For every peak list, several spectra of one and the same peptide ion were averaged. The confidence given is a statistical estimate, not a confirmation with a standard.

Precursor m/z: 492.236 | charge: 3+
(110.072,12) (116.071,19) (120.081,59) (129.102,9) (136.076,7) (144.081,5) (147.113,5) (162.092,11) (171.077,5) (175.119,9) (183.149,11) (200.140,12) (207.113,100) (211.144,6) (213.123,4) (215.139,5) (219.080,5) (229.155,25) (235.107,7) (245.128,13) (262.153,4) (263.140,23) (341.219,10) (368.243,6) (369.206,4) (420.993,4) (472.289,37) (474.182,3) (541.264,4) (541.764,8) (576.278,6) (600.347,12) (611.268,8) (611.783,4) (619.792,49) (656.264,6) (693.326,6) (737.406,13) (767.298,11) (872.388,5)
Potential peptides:
* SFSCPLCHQPLSR (prob. 99%)
PTMs: none; Matched intensity: 49%; Cleavages seen: 6 of 12; Protein: 23S rRNA (guanine(745)-N(1))-methyltransferase (rlmA, P36999)
Peak annotations: {"y1": 175.119, "y2": 262.153, "y4": 472.289, "y5": 600.347, "y6": 737.406, "y6(2+)": 369.206, "b2": 235.107, "a2": 207.113, "internal PL-28": 183.149, "internal PL": 211.144, "imm H": 110.072, "imm F": 120.081}

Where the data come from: The sample was taken from Escherichia coli. The fragments were produced by HCD.